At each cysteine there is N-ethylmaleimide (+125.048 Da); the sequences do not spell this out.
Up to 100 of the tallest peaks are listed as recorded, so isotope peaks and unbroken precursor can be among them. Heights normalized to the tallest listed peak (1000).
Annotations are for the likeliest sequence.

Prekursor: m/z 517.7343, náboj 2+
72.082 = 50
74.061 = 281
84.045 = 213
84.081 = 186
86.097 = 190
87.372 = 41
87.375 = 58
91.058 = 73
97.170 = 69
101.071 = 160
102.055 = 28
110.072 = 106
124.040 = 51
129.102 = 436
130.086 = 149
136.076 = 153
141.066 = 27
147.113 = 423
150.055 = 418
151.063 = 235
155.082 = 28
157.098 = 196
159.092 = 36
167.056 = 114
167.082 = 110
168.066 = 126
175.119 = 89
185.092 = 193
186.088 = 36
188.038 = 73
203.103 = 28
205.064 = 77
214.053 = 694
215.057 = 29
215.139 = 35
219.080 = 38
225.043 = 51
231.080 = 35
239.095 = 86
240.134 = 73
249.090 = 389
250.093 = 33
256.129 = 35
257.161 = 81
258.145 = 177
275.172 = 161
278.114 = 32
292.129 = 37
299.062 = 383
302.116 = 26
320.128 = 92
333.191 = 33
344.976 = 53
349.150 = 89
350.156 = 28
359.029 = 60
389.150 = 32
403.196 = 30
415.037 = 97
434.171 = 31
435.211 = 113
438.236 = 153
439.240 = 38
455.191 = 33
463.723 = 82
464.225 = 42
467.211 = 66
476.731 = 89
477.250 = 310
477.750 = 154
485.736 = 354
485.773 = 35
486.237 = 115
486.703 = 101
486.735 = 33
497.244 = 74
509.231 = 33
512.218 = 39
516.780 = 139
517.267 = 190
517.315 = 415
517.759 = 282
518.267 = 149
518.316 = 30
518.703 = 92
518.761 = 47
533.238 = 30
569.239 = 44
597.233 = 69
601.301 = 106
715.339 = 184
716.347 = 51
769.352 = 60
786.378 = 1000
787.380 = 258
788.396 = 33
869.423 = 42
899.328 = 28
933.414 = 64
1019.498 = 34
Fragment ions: a1+ = 74.061, Q-NH3 immonium = 84.045, K-NH3 immonium = 84.081, Q immonium = 101.071, y1-H2O+ = 129.102, y1-NH3+ = 130.086, Y immonium = 136.076, y1+ = 147.113, b2-CH4SO+ = 185.092, b2-H2O+ = 231.080, b2+ = 249.090, b2+ iso1 = 250.093, b3-CH4SO+ = 256.129, y2-H2O+ = 257.161, y2-NH3+ = 258.145, y2+ = 275.172, a3+ = 292.129, b3-H2O+ = 302.116, b3+ = 320.128, ANY internal = 349.150, ANY internal iso1 = 350.156, b4+ = 434.171, y7-CH4SO++ = 435.211, y3+ = 438.236, y3+ iso1 = 439.240, YYQ internal = 455.191, y7++ = 467.211, p-CH4SO++ = 485.736, p-CH4SO++ iso1 = 486.237, p-CH4SO++ iso2 = 486.735, ANYY internal = 512.218, b5-CH4SO+ = 533.238, a5+ = 569.239, b5+ = 597.233, y4+ = 601.301, y5+ = 715.339, y5+ iso1 = 716.347, y6-NH3+ = 769.352, y6+ = 786.378, y6+ iso1 = 787.380, y7+ = 933.414
Putative IDs:
- TM[Oxidation]ANYYQK 99%
Elemental formula: C45H67N11O15S
Calculated mass: 1033.4539 Da
Bonds covered: 7 of 7
Source protein: Eukaryotic translation initiation factor 3 subunit A (eIF3a, Q9VN25)
Residues the ladder does not order: none

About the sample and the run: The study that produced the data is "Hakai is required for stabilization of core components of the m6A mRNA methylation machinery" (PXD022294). Sample species: Drosophila melanogaster. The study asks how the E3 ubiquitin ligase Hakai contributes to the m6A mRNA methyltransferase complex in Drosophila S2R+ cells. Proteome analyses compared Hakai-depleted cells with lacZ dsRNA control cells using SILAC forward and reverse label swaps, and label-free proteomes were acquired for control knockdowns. Conditions of this sample: strain: S2R+; material: cells; genotype: control knockdown (lacZ dsRNA). Digestion of the proteins employed trypsin. Setup: Q Exactive Plus, HCD.